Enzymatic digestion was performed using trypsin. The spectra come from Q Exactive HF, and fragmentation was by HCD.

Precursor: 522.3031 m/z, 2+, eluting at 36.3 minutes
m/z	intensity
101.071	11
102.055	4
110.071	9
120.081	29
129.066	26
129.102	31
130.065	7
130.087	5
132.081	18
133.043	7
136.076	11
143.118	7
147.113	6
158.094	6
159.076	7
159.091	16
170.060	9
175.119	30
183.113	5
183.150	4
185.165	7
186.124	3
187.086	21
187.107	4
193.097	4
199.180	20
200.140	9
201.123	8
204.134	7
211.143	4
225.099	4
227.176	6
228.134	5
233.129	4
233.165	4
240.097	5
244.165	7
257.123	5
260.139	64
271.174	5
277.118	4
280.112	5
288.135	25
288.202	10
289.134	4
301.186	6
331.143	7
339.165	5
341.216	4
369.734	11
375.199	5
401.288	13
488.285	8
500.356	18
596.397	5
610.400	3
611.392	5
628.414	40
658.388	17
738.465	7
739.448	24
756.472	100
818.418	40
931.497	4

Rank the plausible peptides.
TWQQVLLR [0.99]

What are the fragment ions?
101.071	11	imm(Q)
102.055	4	unassigned
110.071	9	unassigned
120.081	29	unassigned
129.066	26	unassigned
129.102	31	unassigned
130.065	7	unassigned
130.087	5	unassigned
132.081	18	unassigned
133.043	7	unassigned
136.076	11	unassigned
143.118	7	unassigned
147.113	6	unassigned
158.094	6	y1-NH3+
159.076	7	unassigned
159.091	16	imm(W)
170.060	9	unassigned
175.119	30	y1+
183.113	5	unassigned
183.150	4	unassigned
185.165	7	unassigned
186.124	3	unassigned
187.086	21	unassigned
187.107	4	unassigned
193.097	4	unassigned
199.180	20	unassigned
200.140	9	int QV-CO
201.123	8	unassigned
204.134	7	unassigned
211.143	4	unassigned
225.099	4	unassigned
227.176	6	unassigned
228.134	5	int QV
233.129	4	unassigned
233.165	4	unassigned
240.097	5	unassigned
244.165	7	unassigned
257.123	5	int QQ
260.139	64	a2+
271.174	5	y2-NH3+
277.118	4	unassigned
280.112	5	unassigned
288.135	25	b2+
288.202	10	y2+
289.134	4	unassigned
301.186	6	unassigned
331.143	7	unassigned
339.165	5	unassigned
341.216	4	int QVL
369.734	11	unassigned
375.199	5	unassigned
401.288	13	y3+
488.285	8	unassigned
500.356	18	y4+
596.397	5	unassigned
610.400	3	unassigned
611.392	5	y5-NH3+
628.414	40	y5+
658.388	17	unassigned
738.465	7	unassigned
739.448	24	y6-NH3+
756.472	100	y6+
818.418	40	unassigned
931.497	4	unassigned
Likely also present: LLC[Carbamidomethyl]GLLAER [z=2] - 227.176 (b2+) | 375.199 (y3+) | 488.285 (y4+) | 658.388 (y6+) | 818.418 (y7+)